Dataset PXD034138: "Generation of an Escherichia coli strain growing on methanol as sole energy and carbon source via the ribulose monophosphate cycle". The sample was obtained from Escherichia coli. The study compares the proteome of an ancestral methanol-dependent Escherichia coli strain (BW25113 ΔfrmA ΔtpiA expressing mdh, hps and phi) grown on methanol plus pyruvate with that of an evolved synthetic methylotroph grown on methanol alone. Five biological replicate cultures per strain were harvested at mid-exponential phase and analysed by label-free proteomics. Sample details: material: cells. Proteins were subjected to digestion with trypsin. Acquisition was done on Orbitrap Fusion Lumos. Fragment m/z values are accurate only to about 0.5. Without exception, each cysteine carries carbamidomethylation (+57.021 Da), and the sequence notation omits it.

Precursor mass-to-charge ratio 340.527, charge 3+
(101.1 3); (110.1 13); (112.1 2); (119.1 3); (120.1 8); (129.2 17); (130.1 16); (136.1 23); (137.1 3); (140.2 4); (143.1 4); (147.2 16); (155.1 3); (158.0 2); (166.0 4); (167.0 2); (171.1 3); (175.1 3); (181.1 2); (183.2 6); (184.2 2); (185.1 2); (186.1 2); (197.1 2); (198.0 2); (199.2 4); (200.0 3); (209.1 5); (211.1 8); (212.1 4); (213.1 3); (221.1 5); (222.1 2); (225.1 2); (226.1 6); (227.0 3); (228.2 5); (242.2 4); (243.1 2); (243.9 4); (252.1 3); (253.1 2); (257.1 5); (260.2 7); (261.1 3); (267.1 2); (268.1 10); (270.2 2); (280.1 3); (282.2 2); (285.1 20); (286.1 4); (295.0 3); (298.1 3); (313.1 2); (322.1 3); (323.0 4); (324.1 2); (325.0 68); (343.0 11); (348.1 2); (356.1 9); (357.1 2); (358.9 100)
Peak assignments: {"147.2": "y1", "285.1": "b2", "356.1": "b3", "129.2": "y1-H2O", "110.1": "H immonium", "120.1": "F immonium", "136.1": "Y immonium", "357.1": "b3 13C"}
Proposed peptides:
- FHAQYLLK (0.90)
Bond coverage: 3 of 7
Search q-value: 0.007
Species: Escherichia coli